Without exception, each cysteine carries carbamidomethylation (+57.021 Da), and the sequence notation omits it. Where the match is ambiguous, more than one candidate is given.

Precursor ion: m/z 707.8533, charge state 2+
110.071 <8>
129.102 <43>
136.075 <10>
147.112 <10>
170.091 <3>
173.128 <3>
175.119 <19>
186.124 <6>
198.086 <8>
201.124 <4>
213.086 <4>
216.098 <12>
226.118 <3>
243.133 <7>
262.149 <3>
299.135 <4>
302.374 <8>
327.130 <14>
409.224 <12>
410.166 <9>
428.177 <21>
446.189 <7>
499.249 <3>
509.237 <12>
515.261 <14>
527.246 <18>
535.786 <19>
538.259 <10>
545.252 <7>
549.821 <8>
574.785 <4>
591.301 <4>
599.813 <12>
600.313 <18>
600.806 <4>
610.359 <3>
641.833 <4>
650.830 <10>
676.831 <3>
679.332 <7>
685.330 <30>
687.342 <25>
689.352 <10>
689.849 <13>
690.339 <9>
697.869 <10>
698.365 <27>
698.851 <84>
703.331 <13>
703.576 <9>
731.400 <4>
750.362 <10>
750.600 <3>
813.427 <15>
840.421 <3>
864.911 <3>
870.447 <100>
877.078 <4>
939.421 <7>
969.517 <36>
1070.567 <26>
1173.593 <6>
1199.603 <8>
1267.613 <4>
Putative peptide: GGTETVGKFEFSR
Probability: 99%
Other possibilities: none
Monoisotopic mass: 1413.6888 Da | Mass error: +2.3 ppm | Intensity explained: 59% | Bonds covered: 11 of 12 | From protein: Serine/threonine-protein kinase ULK1 (ULK1, O75385) | Protein's organism: Homo sapiens | Residues the ladder does not order: none
Peak labels:
- 173.128: internal TV-CO
- 175.119: y(1)
- 186.124: internal GK
- 198.086: b(3)-H2O
- 201.124: internal TV
- 216.098: b(3)
- 262.149: y(2)
- 327.130: b(4)-H2O
- 409.224: y(3)
- 428.177: b(5)-H2O
- 446.189: b(5)
- 527.246: b(6)-H2O
- 535.786: y(9) 2+
- 538.259: y(4)
- 545.252: b(6)
- 591.301: y(10)-H2O 2+
- 600.313: y(10) 2+
- 650.830: y(11) 2+
- 685.330: y(5)
- 698.851: prec-H2O 2+
- 813.427: y(6)
- 870.447: y(7)
- 969.517: y(8)
- 1070.567: y(9)
- 1199.603: y(10)

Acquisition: Material from Homo sapiens was analysed. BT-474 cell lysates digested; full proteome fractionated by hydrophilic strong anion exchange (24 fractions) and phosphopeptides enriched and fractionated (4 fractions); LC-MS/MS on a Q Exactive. Conditions of this sample: material: cultured breast cancer cells. The enzyme used for digestion was trypsin. Frag. method: HCD.